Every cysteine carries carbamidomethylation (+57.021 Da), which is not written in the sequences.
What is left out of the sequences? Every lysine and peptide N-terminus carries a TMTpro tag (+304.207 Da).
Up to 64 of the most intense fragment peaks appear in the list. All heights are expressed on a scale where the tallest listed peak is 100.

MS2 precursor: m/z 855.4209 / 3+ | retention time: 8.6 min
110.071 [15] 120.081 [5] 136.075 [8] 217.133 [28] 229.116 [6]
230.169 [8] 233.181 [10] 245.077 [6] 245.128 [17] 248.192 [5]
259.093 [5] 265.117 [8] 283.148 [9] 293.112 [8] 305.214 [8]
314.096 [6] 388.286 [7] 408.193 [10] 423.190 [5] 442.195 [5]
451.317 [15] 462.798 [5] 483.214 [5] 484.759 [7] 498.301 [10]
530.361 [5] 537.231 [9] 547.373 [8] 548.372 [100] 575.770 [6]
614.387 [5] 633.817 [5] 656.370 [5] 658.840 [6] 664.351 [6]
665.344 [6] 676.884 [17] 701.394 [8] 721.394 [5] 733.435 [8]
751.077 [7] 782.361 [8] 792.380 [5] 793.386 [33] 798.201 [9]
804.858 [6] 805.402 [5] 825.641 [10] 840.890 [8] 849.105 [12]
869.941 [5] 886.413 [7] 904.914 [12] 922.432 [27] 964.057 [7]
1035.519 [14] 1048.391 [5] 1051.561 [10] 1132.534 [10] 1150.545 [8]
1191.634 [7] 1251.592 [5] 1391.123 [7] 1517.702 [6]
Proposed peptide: TEEEELDESNPFYEPK (prob. 0.90)
Mods: only the fixed ones
Calculated mass: 2563.2463 Da
Explained intensity: 39%
Bond coverage: 7 of 15
Observed mass: 2563.241 Da
Order not fixed by the main ion series: T1-E3, E8-E14
Peak assignments: F immonium = 120.08 | Y immonium = 136.08 | intact tag = 305.21 | int. PFY = 408.19 | y1 = 451.32 | y2-H2O = 530.36 | int. PFYE = 537.23 | y2 = 548.37 | b3 = 664.35 | b4 = 793.39 | b5 = 922.43 | b6 = 1035.52 | b7-H2O = 1132.53 | b7 = 1150.55

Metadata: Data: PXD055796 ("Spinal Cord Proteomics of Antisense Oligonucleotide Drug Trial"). Species sampled: Homo sapiens. Sample details: run type: fraction series; material: spinal cord tissue; extract: high-pH reversed-phase peptide fraction; fraction: 28. The peptides come from proteins digested with trypsin. Fragmentation: HCD; instrument: Orbitrap Astral.